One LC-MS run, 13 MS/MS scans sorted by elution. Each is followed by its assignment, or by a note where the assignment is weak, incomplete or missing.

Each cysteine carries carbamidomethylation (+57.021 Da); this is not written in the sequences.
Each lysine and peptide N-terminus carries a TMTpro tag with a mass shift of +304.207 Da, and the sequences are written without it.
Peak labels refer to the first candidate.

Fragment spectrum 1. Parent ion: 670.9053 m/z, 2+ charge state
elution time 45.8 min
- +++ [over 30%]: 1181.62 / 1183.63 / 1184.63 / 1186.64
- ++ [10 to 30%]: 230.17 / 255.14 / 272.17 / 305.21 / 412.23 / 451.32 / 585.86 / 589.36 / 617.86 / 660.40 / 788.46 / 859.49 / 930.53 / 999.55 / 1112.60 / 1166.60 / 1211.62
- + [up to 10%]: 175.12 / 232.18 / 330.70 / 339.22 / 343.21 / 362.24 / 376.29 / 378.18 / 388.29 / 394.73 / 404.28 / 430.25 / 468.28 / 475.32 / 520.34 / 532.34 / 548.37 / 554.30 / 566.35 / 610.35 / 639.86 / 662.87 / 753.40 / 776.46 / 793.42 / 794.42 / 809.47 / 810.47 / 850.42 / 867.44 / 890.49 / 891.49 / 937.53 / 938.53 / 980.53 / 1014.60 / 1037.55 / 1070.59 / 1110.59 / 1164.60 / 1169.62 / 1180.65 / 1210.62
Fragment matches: -
Sequence: no reliable match

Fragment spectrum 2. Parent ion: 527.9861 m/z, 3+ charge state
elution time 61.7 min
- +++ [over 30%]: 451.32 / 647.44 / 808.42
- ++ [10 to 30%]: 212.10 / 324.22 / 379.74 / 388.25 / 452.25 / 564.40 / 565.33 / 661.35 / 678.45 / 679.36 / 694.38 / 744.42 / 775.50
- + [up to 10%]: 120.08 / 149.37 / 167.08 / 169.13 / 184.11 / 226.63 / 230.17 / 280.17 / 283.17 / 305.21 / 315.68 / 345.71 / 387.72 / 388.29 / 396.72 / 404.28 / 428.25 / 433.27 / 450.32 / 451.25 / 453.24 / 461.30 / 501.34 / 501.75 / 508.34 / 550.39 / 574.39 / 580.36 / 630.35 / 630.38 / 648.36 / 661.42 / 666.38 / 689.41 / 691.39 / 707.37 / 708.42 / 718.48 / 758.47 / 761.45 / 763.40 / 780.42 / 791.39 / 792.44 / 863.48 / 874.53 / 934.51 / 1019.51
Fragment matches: 451.32 (y1 +K) | 580.36 (y2 +E) | 708.42 (y3 +Q) | 433.27 (b1 +Q) | 648.36 (b3 +QS) | 761.45 (b4 +L) | 874.53 (b5 +L) | 691.39 (y3-NH3) | 345.71 (y3-H2O 2+) | 630.35 (b3-H2O) | 744.42 (b4-NH3) | 305.21 (whole tag)
Sequence: QQSLLQEK - 0.90
Precursor mass error: -1.2 ppm
Share of listed intensity explained: 26%
Residues the ladder does not order: Q2-S3

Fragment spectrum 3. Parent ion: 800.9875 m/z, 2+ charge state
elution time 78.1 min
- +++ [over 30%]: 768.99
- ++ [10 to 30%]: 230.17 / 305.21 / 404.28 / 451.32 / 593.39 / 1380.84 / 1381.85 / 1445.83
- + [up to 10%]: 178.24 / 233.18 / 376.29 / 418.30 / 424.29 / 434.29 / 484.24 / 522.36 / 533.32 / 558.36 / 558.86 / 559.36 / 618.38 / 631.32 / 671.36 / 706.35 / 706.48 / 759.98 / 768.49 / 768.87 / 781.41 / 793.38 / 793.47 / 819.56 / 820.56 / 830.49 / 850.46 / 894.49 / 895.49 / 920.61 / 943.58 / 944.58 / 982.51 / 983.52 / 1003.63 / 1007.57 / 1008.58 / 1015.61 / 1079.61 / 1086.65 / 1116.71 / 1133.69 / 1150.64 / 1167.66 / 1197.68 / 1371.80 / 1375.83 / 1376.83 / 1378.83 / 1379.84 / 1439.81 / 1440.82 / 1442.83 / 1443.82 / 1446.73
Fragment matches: 451.32 (y1 +K) | 522.36 (y2 +A) | 593.39 (y3 +A) | 706.48 (y4 +I) | 819.56 (y5 +I) | 920.61 (y6 +T) | 404.28 (b1 +V) | 533.32 (b2 +E) | 781.41 (b4 +M[+15.9949]T) | 894.49 (b5 +I) | 1007.57 (b6 +I) | 434.29 (y1-NH3) | 830.49 (b5-CH4SO) | 943.58 (b6-CH4SO) | 376.29 (a1) | 768.49 (p-CH4SO 2+) | 305.21 (whole tag) | 768.99 (p-CH4SO 2+ isotope) | 820.56 (y5 isotope) | 895.49 (b5 isotope) | 944.58 (b6-CH4SO isotope) | 1008.58 (b6 isotope)
Sequence: VEM[+15.9949]TIIAAK as its M+1 isotope - 0.99
Share of listed intensity explained: 51%
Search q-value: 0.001
Residues the ladder does not order: none

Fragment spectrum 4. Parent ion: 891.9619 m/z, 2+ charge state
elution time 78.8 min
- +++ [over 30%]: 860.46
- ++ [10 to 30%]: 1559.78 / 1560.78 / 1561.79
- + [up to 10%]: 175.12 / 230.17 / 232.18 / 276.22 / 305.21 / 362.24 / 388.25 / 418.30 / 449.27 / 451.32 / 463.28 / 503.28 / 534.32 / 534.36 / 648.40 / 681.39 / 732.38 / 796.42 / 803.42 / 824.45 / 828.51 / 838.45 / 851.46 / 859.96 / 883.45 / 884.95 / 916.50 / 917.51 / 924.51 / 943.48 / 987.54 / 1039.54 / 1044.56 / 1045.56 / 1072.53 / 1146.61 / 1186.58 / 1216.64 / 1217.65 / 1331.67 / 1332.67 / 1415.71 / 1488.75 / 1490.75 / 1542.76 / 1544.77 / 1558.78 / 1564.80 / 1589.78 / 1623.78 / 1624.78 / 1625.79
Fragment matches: 175.12 (y1 +R) | 732.38 (y6) | 803.42 (y7 +A) | 916.50 (y8 +I) | 1044.56 (y9 +Q) | 1216.64 (y11 +AT) | 1331.67 (y12 +D) | 503.28 (b2-CH4SO) | 987.54 (b7-CH4SO) | 859.96 (p-CH4SO 2+) | 883.45 (p-NH3 2+) | 305.21 (whole tag) | 917.51 (y8 isotope) | 1045.56 (y9 isotope)
Sequence: M[+15.9949]DATQIAGLNCLR - 0.90
Precursor mass error: +0.2 ppm
Share of listed intensity explained: 12%
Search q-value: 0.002
Residues the ladder does not order: A3-T4, G8-L12

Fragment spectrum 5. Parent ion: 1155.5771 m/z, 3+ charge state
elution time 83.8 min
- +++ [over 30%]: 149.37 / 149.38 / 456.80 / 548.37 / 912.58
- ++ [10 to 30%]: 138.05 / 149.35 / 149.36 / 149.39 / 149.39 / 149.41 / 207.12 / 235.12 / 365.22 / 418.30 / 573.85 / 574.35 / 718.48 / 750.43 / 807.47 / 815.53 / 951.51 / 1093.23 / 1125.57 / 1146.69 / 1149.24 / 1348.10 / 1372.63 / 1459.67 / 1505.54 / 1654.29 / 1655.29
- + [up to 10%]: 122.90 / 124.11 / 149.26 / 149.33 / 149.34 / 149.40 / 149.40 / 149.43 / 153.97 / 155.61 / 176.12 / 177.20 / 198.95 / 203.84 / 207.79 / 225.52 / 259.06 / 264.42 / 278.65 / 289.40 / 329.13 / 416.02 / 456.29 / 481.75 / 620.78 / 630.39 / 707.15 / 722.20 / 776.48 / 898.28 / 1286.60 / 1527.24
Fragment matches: 548.37 (y2 +PK) | 718.48 (y4 +GL) | 815.53 (y5 +P) | 912.58 (y6 +P) | 456.80 (y6 2+) | 1146.69 (y8 +PH) | 573.85 (y8 2+) | 630.39 (y9 2+ +I) | 807.47 (y13 2+) | 418.30 (b1 +L) | 750.43 (b5) | 951.51 (b7 +SN) | 1125.57 (b9 +SS) | 1372.63 (b11 +CS) | 1459.67 (b12 +S) | 1149.24 (p-NH3 3+) | 207.12 (internal PH-CO) | 235.12 (internal PH) | 365.22 (internal PPGL) | 574.35 (y8 2+ isotope)
Sequence: LGSTSSNSSCSSTECPGEAIPHPPGLPK as its M+2 isotope - 0.90
Share of listed intensity explained: 50%
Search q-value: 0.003
Residues the ladder does not order: G2-S5, S6-N7, C10-S11, T13-C15, P16-A19, P21-H22, G25-L26, P27-K28

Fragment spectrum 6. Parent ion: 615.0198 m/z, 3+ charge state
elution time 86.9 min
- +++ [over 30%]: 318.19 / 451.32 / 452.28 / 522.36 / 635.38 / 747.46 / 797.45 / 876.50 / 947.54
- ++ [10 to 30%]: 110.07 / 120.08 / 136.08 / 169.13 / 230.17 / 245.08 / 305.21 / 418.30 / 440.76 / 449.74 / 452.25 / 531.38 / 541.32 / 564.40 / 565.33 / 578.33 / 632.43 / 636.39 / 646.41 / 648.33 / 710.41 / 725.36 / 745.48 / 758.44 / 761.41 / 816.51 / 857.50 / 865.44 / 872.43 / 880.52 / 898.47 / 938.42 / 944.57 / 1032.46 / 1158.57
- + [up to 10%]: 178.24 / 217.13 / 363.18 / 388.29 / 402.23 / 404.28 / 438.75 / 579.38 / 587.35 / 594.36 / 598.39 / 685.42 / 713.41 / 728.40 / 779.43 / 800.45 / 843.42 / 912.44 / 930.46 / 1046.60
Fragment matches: 451.32 (y1 +K) | 710.41 (y3 +GW[+15.9949]) | 797.45 (y4 +S) | 418.30 (b1 +I) | 531.38 (b2 +L) | 632.43 (b3 +T) | 747.46 (b4 +D) | 876.50 (b5 +E) | 947.54 (b6 +A) | 1046.60 (b7 +V) | 635.38 (y2-H2O) | 779.43 (y4-H2O) | 648.33 (y9-NH3 2+) | 305.21 (whole tag)
Sequence: ILTDEAVSGW[+15.9949]K - 0.75; something unlisted - 0.25

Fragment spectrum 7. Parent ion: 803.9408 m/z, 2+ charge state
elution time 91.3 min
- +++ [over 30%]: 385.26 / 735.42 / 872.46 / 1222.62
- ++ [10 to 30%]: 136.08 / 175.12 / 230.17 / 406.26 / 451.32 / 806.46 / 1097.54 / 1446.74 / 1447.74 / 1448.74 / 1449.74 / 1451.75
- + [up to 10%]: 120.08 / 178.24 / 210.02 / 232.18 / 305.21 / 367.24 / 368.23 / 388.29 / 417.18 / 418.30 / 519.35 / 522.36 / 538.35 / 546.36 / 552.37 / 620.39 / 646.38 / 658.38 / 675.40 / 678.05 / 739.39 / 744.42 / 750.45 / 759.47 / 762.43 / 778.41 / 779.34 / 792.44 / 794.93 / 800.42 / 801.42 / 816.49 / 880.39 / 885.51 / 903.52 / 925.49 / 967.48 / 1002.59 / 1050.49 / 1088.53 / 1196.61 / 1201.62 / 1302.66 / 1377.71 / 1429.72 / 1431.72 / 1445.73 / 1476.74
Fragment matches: 175.12 (y1 +R) | 385.26 (y3 +PL) | 801.42 (y7) | 872.46 (y8 +A) | 1088.53 (y10 +TD) | 1201.62 (y11 +I) | 406.26 (b1 +T) | 519.35 (b2 +I) | 620.39 (b3 +T) | 735.42 (b4 +D) | 806.46 (b5 +A) | 1222.62 (b9) | 367.24 (y3-H2O) | 368.23 (y3-NH3) | 794.93 (p-H2O 2+) | 417.18 (internal PGFD) | 120.08 (Imm-F) | 305.21 (whole tag)
Sequence: TITDAPGFDPLR - 0.99
Precursor mass error: -1.0 ppm
Share of listed intensity explained: 49%
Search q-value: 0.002
Residues the ladder does not order: P6-D9, P10-L11

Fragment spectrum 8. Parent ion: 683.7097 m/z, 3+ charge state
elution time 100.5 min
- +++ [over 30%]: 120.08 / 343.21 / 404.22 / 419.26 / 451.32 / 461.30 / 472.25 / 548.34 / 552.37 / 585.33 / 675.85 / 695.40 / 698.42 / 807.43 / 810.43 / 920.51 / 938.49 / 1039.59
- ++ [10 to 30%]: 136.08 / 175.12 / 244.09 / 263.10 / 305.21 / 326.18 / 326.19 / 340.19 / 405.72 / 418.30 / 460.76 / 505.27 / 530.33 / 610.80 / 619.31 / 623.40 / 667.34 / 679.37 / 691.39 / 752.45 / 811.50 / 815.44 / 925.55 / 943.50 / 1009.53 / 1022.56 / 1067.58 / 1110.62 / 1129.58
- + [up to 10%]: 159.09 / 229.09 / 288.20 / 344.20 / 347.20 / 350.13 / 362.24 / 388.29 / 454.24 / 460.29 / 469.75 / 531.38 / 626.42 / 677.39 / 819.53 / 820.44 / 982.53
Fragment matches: 175.12 (y1 +R) | 343.21 (y3 +PA) | 472.25 (y4 +E) | 585.33 (y5 +I) | 698.42 (y6 +L) | 811.50 (y7 +L) | 925.55 (y8 +N) | 1039.59 (y9 +N) | 1110.62 (y10 +A) | 362.24 (b1 +G) | 461.30 (b2 +V) | 548.34 (b3 +S) | 695.40 (b4 +F) | 810.43 (b5 +D) | 938.49 (b6 +Q) | 1009.53 (b7 +A) | 326.18 (y3-NH3) | 454.24 (y4-H2O) | 1022.56 (y9-NH3) | 530.33 (b3-H2O) | 677.39 (b4-H2O) | 229.09 (internal NN) | 244.09 (internal DQ) | 263.10 (internal FD) | 350.13 (internal SFD) | 120.08 (Imm-F) | 305.21 (whole tag)
Sequence: GVSFDQANNLLIEPAR as its M+1 isotope - 0.99
Share of listed intensity explained: 56%
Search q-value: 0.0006
Residues the ladder does not order: P14-A15

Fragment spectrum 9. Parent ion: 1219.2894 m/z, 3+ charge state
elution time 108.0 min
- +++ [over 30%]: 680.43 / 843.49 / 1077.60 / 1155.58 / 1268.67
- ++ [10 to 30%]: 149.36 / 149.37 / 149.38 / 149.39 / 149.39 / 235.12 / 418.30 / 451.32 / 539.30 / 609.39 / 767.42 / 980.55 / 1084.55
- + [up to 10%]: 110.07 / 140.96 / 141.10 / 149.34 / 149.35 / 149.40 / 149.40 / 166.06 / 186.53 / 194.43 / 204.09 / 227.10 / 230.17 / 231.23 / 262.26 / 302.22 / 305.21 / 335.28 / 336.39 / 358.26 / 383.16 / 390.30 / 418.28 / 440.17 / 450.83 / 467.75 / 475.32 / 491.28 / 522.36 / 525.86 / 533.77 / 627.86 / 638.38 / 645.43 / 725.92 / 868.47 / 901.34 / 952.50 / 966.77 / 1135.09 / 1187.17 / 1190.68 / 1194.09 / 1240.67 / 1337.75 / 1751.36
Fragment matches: 451.32 (y1 +K) | 522.36 (y2 +A) | 609.39 (y3 +S) | 680.43 (y4 +A) | 843.49 (y5 +Y) | 980.55 (y6 +H) | 1077.60 (y7 +P) | 539.30 (y7 2+) | 1190.68 (y8 +L) | 1337.75 (y9 +F) | 725.92 (y10 2+ +L) | 1194.09 (y19 2+) | 418.30 (b1 +L) | 475.32 (b2 +G) | 638.38 (b3 +Y) | 767.42 (b4 +E) | 868.47 (b5 +T) | 1084.55 (b7 +TD) | 1155.58 (b8 +A) | 1268.67 (b9 +L) | 390.30 (a1) | 1240.67 (a9) | 227.10 (internal PE) | 235.12 (internal PH) | 110.07 (Imm-H) | 305.21 (whole tag)
Sequence: LGYETTDALPESSTCSSTLFLPHYASAK as its M+1 isotope - 0.99
Share of listed intensity explained: 68%
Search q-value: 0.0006
Residues the ladder does not order: T6-D7, P10-T18

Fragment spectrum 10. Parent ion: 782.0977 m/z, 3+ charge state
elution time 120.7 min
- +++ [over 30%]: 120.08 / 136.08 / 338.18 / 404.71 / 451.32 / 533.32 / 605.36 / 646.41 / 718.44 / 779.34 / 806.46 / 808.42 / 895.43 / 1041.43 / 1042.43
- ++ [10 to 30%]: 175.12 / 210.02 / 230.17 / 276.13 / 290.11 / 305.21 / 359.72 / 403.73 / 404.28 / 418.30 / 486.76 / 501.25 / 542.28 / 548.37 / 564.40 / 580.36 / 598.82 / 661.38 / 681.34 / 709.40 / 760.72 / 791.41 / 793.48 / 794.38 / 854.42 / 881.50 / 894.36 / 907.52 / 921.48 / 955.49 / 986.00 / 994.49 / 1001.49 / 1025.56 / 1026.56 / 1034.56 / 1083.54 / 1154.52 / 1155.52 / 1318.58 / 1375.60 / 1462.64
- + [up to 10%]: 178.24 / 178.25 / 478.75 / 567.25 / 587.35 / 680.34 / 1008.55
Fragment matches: 451.32 (y1 +K) | 580.36 (y2 +E) | 709.40 (y3 +E) | 806.46 (y4 +P) | 403.73 (y4 2+) | 921.48 (y5 +D) | 1034.56 (y6 +L) | 404.28 (b1 +V) | 533.32 (b2 +E) | 661.38 (b3 +Q) | 808.42 (b4 +M[+15.9949]) | 955.49 (b5 +F) | 1083.54 (b6 +Q) | 120.08 (Imm-F) | 305.21 (whole tag)
Sequence: VEQM[+15.9949]FQILLDPEEK as its M+1 isotope - 0.99
Share of listed intensity explained: 25%
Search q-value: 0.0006
Residues the ladder does not order: none

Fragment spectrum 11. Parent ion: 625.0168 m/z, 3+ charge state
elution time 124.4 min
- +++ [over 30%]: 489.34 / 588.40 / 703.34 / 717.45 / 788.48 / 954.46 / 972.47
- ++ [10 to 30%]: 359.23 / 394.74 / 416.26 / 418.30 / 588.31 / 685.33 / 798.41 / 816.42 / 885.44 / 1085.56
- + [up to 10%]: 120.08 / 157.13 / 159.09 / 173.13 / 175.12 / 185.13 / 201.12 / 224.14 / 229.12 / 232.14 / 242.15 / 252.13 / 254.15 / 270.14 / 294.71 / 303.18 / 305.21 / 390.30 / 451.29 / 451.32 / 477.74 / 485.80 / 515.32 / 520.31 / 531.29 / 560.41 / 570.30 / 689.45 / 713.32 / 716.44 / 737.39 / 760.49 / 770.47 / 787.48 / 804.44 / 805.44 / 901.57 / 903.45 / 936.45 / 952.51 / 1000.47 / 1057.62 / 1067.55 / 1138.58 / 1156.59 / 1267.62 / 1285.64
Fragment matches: 175.12 (y1 +R) | 232.14 (y2 +G) | 303.18 (y3 +A) | 416.26 (y4 +L) | 531.29 (y5 +D) | 588.31 (y6 +G) | 703.34 (y7 +D) | 816.42 (y8 +L) | 903.45 (y9 +S) | 972.47 (y10 +S[-18.0106]) | 1085.56 (y11 +L) | 1156.59 (y12 +A) | 1285.64 (y13 +E) | 418.30 (b1 +L) | 489.34 (b2 +A) | 588.40 (b3 +V) | 717.45 (b4 +E) | 788.48 (b5 +A) | 901.57 (b6 +L) | 1057.62 (b8 +S[-18.0106]S) | 570.30 (y6-H2O) | 685.33 (y7-H2O) | 798.41 (y8-H2O) | 885.44 (y9-H2O) | 954.46 (y10-H2O) | 477.74 (y10-H2O 2+) | 1067.55 (y11-H2O) | 1138.58 (y12-H2O) | 1267.62 (y13-H2O) | 770.47 (b5-H2O) | 390.30 (a1) | 560.41 (a3) | 689.45 (a4) | 760.49 (a5) | 157.13 (internal AL-CO) | 173.13 (internal SL-CO) | 185.13 (internal AL) | 201.12 (internal SL) | 229.12 (internal VE) | 242.15 (internal LAG) | 252.13 (internal LS[-18.0106]S-H2O) | 254.15 (internal ALS[-18.0106]) | 270.14 (internal LS[-18.0106]S) | 305.21 (whole tag)
Sequence: LAVEALS[-18.0106]SLDGDLAGR - 0.70; LAVEALSS[-18.0106]LDGDLAGR - 0.15; something unlisted - 0.15

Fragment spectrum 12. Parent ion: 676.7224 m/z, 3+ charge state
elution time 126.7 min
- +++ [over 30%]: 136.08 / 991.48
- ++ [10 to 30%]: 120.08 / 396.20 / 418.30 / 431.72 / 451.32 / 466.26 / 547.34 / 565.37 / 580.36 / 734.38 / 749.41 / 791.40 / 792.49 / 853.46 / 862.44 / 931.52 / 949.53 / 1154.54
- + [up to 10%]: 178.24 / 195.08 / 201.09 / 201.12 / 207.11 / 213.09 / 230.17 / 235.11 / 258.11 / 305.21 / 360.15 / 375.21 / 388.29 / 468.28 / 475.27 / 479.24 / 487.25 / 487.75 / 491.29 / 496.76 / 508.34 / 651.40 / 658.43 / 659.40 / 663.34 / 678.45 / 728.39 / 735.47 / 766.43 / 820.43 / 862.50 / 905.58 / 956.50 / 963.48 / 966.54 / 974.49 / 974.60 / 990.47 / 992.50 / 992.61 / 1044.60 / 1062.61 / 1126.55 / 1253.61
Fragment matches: 451.32 (y1 +K) | 580.36 (y2 +E) | 651.40 (y3 +A) | 766.43 (y4 +D) | 853.46 (y5 +S) | 966.54 (y6 +L) | 418.30 (b1 +L) | 547.34 (b2 +E) | 749.41 (b3 +W[+15.9949]) | 862.50 (b4 +L) | 949.53 (b5 +S) | 1062.61 (b6 +L) | 931.52 (b5-H2O) | 1044.60 (b6-H2O) | 305.21 (whole tag)
Sequence: LEW[+15.9949]LSLLSDAEK - 0.75; something unlisted - 0.25

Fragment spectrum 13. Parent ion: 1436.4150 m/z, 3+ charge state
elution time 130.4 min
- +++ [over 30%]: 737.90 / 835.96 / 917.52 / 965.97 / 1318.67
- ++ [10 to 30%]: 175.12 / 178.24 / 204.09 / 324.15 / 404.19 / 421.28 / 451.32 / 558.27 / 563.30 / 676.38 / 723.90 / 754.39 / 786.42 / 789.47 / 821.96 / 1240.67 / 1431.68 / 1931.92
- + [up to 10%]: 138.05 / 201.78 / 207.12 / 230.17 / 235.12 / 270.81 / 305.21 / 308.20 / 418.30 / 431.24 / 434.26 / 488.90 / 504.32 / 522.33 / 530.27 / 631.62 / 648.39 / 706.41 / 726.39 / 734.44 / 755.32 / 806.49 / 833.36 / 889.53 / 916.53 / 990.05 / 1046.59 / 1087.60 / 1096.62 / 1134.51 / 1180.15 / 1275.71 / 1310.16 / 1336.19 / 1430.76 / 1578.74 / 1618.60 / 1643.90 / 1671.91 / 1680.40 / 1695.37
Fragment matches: 175.12 (y1 +R) | 404.19 (y3 +ND) | 833.36 (y6 +WQD) | 1134.51 (y9 +TTV) | 1431.68 (y12 +PTV) | 1578.74 (y13 +F) | 965.97 (y17 2+) | 1318.67 (y24 2+) | 1695.37 (y31 2+) | 434.26 (b1 +E) | 563.30 (b2 +E) | 676.38 (b3 +I) | 789.47 (b4 +L) | 917.52 (b5 +Q) | 1240.67 (b8 +PPE) | 737.90 (b10 2+ +PH) | 786.42 (b11 2+ +P) | 835.96 (b12 2+ +V) | 1096.62 (b17 2+) | 1310.16 (y24-NH3 2+) | 1087.60 (b17-H2O 2+) | 1180.15 (b19-NH3 2+) | 648.39 (a3) | 889.53 (a5) | 207.12 (internal PH-CO) | 235.12 (internal PH) | 308.20 (internal PPI) | 324.15 (internal PPE) | 421.28 (internal PPIL) | 431.24 (internal PHPV) | 504.32 (internal PVPPI) | 522.33 (internal PPILT) | 558.27 (internal PPEPH) | 305.21 (whole tag)
Sequence: EEILQPPEPHPVPPILTPSPPSAFPTVTTVWQDNDR as its M+1 isotope - 0.90
Share of listed intensity explained: 68%
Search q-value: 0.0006
Residues the ladder does not order: P6-E8, P9-H10, P13-T17, P18-S19, P20-A23, P25-V27, T28-V30, W31-D33, N34-D35

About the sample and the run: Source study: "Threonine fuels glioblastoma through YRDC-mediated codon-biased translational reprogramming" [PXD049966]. Species: Homo sapiens. Sample details: strain: GSC456; material: glioblastoma stem cells; health: glioblastoma; fraction: 04. The digesting enzyme was trypsin. Fragmentation by HCD; spectra measured on Orbitrap Fusion Lumos.